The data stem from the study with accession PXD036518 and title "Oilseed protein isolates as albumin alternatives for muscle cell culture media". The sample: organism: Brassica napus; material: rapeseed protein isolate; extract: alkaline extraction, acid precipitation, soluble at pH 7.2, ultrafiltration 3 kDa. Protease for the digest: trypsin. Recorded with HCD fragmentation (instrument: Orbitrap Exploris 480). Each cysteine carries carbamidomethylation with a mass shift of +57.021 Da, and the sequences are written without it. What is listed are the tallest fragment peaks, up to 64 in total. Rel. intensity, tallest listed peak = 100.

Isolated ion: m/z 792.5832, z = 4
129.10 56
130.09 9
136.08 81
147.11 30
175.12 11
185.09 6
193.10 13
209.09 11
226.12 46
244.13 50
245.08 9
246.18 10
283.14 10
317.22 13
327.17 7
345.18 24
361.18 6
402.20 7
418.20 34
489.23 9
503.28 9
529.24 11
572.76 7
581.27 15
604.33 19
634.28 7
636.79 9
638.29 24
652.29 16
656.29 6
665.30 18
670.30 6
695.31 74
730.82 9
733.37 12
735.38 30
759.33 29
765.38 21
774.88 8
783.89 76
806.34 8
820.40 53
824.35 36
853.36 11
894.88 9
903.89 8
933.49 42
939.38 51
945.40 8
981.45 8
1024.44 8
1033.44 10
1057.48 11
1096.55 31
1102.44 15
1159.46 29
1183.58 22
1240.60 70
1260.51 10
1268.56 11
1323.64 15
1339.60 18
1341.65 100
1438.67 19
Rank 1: LPGHHDQSGQSQGMGMGTTTGYDEGGYGGER
Estimated confidence: firm, 99%
PTMs: none | Precursor error: -2.1 ppm | Matched intensity: 38% | Cleavages seen: 19 of 30 | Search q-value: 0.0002 | Species: Brassica napus | Precursor neutral mass: 3166.304 Da | Order taken from the database: L1-Q10, M16-G17, G29-E30
Marked peaks: y1 at 175.12, y3 at 361.18, y4 at 418.20, y5 at 581.27, y6 at 638.29, y7 at 695.31, y8 at 824.35, y9 at 939.38, y10 at 1102.44, y11 at 1159.46, y12 at 1260.51, b10 at 1057.48, b10++ at 529.24, b11++ at 572.76, b12++ at 636.79, b13++ at 665.30, b14++ at 730.82, b15++ at 759.33, b17++ at 853.36, b18++ at 903.89, b21++ at 1033.44, y8-H2O at 806.34, b13-H2O++ at 656.29, b18-H2O++ at 894.88, b19-H2O++ at 945.40, b21-H2O++ at 1024.44, imm. Y at 136.08
Probably mixed in: DKTGSYLSETGEAVK, charge 2, m/z 792.89; its peaks: y1 at 147.11, b2 at 244.13, y2 at 246.18, y3 at 317.22, b3 at 345.18, b4 at 402.20, b5 at 489.23, y5 at 503.28, y6 at 604.33, b6 at 652.29, y7 at 733.37, b7 at 765.38, y8 at 820.40, y9 at 933.49, b9 at 981.45, y10 at 1096.55, y11 at 1183.58, y12 at 1240.60, b12 at 1268.56, b13 at 1339.60, y13 at 1341.65, b14 at 1438.67